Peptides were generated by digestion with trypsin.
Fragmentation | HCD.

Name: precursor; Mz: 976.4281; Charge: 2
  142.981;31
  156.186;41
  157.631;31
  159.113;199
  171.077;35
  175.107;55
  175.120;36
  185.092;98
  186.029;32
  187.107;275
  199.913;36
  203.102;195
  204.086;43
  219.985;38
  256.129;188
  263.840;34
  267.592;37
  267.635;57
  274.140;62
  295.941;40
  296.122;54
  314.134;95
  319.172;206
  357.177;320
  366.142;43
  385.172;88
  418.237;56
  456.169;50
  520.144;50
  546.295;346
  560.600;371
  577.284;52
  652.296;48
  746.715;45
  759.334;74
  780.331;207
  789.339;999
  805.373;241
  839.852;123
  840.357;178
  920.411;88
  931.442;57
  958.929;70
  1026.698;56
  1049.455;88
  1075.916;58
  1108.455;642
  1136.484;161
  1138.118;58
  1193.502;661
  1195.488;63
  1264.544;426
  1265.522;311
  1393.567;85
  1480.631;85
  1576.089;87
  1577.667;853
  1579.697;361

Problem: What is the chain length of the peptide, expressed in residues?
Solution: Peptide length = 21 residues.

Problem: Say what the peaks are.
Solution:
- a(2)+, 159.113
- y(1)+, 175.120
- int PS, 185.092
- b(2)+, 187.107
- b(3)-H2O+, 256.129
- b(3)+, 274.140
- int PSE-H2O, 296.122
- int PSE, 314.134
- y(3)+, 319.172
- b(4)-H2O+, 357.177
- int PSEA, 385.172
- y(4)+, 418.237
- y(6)+, 546.295
- y(17)-H2O++, 780.331
- y(17)++, 789.339
- y(9)+, 805.373
- y(18)++, 839.852
- y(18)++ isotope, 840.357
- y(10)+, 920.411
- y(11)+, 1049.455
- y(12)+, 1136.484
- y(13)+, 1193.502
- y(14)+, 1264.544
- y(15)+, 1393.567
- y(16)+, 1480.631
- y(17)+, 1577.667

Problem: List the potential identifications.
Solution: SVSTPSEAGSQ(+0.98)DSGDGAVGSR
Confidence in the match: 99%

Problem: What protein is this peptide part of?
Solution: Cytoplasmic dynein 1 intermediate chain 2 (DYNC1I2, Q13409), residues 92 to 112.